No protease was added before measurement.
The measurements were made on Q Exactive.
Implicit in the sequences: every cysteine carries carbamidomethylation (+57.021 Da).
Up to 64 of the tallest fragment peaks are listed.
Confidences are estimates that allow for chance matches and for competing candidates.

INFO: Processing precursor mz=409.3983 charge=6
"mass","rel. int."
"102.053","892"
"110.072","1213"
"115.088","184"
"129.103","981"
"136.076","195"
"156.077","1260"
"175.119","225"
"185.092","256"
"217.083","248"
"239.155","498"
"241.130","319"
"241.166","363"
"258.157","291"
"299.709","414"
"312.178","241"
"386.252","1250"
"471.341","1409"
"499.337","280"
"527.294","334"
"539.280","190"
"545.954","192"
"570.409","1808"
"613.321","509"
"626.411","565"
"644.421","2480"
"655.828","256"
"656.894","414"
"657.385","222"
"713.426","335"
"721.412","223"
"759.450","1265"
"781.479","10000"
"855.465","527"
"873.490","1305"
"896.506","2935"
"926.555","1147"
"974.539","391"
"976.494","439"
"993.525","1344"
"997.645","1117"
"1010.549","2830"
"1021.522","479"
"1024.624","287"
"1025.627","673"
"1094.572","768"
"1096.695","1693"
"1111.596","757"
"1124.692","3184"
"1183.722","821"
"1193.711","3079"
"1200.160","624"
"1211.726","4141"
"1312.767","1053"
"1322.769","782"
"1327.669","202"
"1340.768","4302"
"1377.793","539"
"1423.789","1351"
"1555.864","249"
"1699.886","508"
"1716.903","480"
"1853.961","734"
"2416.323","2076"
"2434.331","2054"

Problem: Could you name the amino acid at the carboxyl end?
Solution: Histidine, H.

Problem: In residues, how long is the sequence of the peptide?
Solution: Peptide length = 21 residues.

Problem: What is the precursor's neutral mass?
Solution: Take the m/z, subtract 1.00728, multiply what remains by 6, and you get 2450.346 Da.

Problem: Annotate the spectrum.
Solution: y1 156.077, y2 312.178, y6 781.479, y7 896.506, y8 1010.549, y9 1111.596, y11 1327.669, y16 1853.961, b2 258.157, b3 386.252, b4 499.337, b5²⁺ 299.709, b6 713.426, b8 926.555, b9 1025.627, b10 1124.692, b11 1211.726, b12 1340.768, b13²⁺ 721.412, b14 1555.864, y8-NH3 993.525, y9-NH3 1094.572, y11-NH3²⁺ 655.828, b2-NH3 241.130, b4-H2O²⁺ 241.166, b11-H2O 1193.711, b12-H2O 1322.769, a4 471.341, a10 1096.695, a11 1183.722, a12 1312.767, internal-SE 217.083, imm H 110.072

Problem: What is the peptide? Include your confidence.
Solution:
- TRKIVDGRVVSETNDTRVLRH (very high)

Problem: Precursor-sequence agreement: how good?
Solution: Against the calculated m/z of 409.3984, the error is -0.2 ppm.

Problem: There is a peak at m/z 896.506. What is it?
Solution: The peak at m/z 896.506 belongs to y7, i.e. the last 7 residues (DTRVLRH), charge 1+.